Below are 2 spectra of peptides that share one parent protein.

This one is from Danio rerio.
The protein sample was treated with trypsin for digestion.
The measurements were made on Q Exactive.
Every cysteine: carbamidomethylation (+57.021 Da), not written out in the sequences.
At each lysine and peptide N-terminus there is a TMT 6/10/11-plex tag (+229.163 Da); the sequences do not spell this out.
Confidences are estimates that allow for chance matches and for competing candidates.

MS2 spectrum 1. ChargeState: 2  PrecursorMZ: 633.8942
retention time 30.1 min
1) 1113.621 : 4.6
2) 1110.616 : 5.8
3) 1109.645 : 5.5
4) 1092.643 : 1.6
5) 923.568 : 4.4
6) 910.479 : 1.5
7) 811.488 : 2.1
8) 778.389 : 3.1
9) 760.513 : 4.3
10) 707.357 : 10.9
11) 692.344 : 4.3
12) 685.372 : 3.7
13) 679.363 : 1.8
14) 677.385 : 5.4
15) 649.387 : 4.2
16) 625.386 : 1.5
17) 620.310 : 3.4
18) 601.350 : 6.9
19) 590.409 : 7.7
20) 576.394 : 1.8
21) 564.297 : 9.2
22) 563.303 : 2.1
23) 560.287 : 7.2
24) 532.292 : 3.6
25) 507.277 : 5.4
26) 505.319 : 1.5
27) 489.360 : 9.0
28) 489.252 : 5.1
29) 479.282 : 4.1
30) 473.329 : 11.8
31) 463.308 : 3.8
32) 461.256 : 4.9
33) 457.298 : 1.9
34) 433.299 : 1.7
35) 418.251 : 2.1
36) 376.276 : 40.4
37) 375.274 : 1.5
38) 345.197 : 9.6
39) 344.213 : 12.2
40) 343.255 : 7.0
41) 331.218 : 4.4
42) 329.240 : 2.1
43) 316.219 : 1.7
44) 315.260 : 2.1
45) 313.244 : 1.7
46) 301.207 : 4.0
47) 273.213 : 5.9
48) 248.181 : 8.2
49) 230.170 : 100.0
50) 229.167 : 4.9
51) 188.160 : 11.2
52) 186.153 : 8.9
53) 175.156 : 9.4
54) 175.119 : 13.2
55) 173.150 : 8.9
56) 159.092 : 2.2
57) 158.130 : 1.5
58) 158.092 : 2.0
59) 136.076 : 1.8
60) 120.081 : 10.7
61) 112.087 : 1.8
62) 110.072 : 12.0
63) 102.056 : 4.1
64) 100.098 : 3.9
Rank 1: NYGITIK
Est. probability: 99%
Assigned peaks: 230.170 (cleaved tag) | 376.276 (y1) | 344.213 (b1) | 564.297 (b3) | 489.360 (y2) | 590.409 (y3) | 507.277 (b2) | 677.385 (b4) | 923.568 (y6) | 760.513 (y5) | 649.387 (a4) | 479.282 (a2) | 136.076 (immonium Y) | 316.219 (a1) | 625.386 (p-NH3 2+)

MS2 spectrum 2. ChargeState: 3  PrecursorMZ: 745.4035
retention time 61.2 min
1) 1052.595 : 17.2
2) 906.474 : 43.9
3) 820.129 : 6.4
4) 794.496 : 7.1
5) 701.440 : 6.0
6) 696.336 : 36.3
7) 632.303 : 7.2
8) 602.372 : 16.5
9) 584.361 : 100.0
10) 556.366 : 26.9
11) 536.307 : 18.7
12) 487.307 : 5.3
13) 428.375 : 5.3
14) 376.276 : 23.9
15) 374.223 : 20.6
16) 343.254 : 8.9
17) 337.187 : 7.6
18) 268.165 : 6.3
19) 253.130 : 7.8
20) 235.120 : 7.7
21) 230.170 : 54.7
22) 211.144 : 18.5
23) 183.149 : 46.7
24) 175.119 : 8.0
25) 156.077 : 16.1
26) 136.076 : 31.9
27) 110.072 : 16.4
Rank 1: GSPIPIGSNYIPICCK
Est. probability: 99%
Assigned peaks: 584.361 (b4) | 230.170 (cleaved tag) | 183.149 (int(PI-CO)) | 906.474 (y5) | 696.336 (y3) | 136.076 (immonium Y) | 556.366 (a4) | 376.276 (y1) | 374.223 (b2) | 536.307 (y2) | 211.144 (int(PI)) | 1052.595 (b9) | 632.303 (int(PIGSNY)) | 794.496 (b6) | 268.165 (int(PIG))

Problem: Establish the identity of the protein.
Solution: Piwi-like protein 2 (piwil2, A2CEI6).

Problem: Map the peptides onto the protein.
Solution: GSPIPIGSNYIPICCK (294-309), NYGITIK (532-538).

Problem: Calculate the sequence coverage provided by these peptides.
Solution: 2% coverage, from 23 of 1046 residues.